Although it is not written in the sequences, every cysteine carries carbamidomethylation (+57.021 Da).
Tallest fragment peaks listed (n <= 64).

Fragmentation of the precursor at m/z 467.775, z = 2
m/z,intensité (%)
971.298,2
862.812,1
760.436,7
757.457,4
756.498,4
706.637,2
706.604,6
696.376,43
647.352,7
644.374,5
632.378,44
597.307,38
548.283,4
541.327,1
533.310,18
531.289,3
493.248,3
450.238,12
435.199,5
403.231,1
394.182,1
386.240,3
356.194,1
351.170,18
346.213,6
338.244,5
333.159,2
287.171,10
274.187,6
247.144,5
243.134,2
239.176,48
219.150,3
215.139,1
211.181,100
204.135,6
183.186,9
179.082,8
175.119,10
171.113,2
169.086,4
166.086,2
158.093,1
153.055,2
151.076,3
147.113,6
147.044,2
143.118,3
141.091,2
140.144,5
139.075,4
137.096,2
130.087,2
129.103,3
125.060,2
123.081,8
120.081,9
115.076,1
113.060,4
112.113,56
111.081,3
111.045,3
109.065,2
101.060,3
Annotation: 147.113 = y1+ +K, 204.135 = y2+ +G, 351.170 = y3+ +M[Oxidation], 450.238 = y4+ +V, 597.307 = y5+ +F, 696.376 = y6+ +V, 239.176 = b2+ +[Delta:H(2)C(2)]-VL, 338.244 = b3+ +V, 129.103 = y1-H2O+, 130.087 = y1-NH3+, 287.171 = y3-CH4SO+, 333.159 = y3-H2O+, 386.240 = y4-CH4SO+, 533.310 = y5-CH4SO+, 632.378 = y6-CH4SO+, 211.181 = a2+, 219.150 = int VF-CO, 247.144 = int VF, 346.213 = int VFV, 394.182 = int FVM[Oxidation], 493.248 = int VFVM[Oxidation], 120.081 = Imm-F
Putative peptide: [Delta:H(2)C(2)]-VLVFVM[Oxidation]GK
Posterior probability: 0.85
Alternative assignments: none found
PTMs: an acetaldehyde adduct on the N-terminus and oxidation on M6
Monoisotopic mass: 933.5358 Da
From protein: Profilin-2 (PFN2, P35080)
Position in protein: 109-116
Species: Homo sapiens
Order not shown by the fragments: V1-L2

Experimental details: Source organism: Homo sapiens. Recorded for this sample: strain: HEK293; material: cell lysate pull-down (bound fraction); extract: nanotrap immunoprecipitation. Proteolytic enzyme: trypsin. Source instrument: Q Exactive HF. These are deconvoluted peaks, so an ion of higher charge, the precursor included, can appear at its 1+ m/z.